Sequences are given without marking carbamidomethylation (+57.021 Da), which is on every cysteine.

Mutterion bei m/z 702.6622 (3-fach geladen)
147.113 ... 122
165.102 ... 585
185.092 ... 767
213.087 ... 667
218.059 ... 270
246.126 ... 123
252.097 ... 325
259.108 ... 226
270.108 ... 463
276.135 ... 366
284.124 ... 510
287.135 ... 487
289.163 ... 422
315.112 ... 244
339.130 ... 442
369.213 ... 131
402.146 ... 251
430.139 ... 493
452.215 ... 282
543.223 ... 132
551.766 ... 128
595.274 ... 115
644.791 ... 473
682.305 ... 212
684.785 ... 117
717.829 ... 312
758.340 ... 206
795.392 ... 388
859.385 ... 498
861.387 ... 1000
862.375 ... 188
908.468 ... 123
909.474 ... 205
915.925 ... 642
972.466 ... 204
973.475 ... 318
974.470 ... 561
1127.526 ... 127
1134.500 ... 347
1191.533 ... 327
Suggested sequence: FQPADIAGTANTEKEEDNR (confidence 90%)
PTMs: none | Calculated mass: 2104.9661 Da | Error: -0.6 ppm | Intensity explained: 30% | Cleavages seen: 5 of 18
Peak labels:
259.108	b2-NH3
276.135	b2
284.124	internal-PAD
287.135	internal-TAN
289.163	y2
644.791	y11-H2O++
682.305	y12++
717.829	y13++
915.925	y17++
972.466	b10
1134.500	y9

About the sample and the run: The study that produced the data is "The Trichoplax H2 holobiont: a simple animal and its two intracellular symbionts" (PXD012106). Taxon: Trichoplax sp. H2. Recorded for this sample: material: whole animals. Protease: trypsin. Setup: Q Exactive, HCD.